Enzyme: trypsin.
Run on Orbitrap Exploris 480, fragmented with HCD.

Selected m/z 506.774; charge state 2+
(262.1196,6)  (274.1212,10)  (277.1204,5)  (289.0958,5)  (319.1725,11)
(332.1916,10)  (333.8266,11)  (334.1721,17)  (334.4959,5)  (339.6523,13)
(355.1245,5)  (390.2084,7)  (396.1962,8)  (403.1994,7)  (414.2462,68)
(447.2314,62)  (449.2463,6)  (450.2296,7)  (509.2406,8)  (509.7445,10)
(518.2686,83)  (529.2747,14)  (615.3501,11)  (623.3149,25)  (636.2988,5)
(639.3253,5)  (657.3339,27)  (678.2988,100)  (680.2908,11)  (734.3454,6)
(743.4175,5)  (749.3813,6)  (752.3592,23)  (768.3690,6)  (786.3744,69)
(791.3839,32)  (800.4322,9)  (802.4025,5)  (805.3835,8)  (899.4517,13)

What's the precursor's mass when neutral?
Take the m/z, subtract 1.00728, multiply what remains by 2, and you get 1011.533 Da.

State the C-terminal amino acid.
Arginine (R).

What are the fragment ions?
414.2462 is y4, 529.2747 is y5 +D, 657.3339 is y6 +Q, 786.3744 is y7 +E, 899.4517 is y8 +L, 450.2296 is y8^2, 639.3253 is y6-18, 768.3690 is y7-18, 749.3813 is b7-18

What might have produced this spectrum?
LLEQDPAAR
Assignment confidence: 99%
Probably co-isolated: GYLC[Carbamidomethyl]AGASGR, 2+, precursor 506.24. Ions: 319.1725 is y3, 390.2084 is y4, 447.2314 is y5, 518.2686 is y6, 678.2988 is y7, 791.3839 is y8